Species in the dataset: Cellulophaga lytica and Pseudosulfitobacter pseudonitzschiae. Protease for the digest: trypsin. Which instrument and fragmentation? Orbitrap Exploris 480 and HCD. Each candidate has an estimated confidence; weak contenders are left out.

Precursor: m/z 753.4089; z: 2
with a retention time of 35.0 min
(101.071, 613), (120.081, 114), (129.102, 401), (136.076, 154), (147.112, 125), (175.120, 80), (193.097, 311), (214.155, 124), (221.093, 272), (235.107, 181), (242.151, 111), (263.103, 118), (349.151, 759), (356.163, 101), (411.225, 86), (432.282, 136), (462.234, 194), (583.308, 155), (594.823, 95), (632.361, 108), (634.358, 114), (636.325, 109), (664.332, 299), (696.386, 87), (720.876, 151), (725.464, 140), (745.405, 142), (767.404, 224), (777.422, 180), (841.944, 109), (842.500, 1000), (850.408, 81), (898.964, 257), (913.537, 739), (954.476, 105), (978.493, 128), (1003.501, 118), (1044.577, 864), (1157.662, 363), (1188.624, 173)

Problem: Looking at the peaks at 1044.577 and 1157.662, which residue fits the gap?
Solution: A residue mass of 113.084, that of leucine or isoleucine (L/I), matches the observed gap of 113.085.

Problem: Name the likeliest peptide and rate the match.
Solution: GYQIMAPLAETAIK, probability 0.99

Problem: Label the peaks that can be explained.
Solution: 147.112: y1 +K; 432.282: y4 +TAI; 632.361: y6 +AE; 842.500: y8 +PL; 913.537: y9 +A; 1044.577: y10 +M; 1157.662: y11 +I; 221.093: b2 +GY; 349.151: b3 +Q; 462.234: b4 +I; 129.102: y1-H2O; 634.358: y12-H2O(2+); 193.097: a2; 214.155: int(QI-CO); 242.151: int(QI); 411.225: int(PLAE); 583.308: int(PLAETA); 101.071: imm Q; 136.076: imm Y

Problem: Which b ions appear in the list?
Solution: b2, b3 and b4.

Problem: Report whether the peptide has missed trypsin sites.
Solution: Missed sites: 0.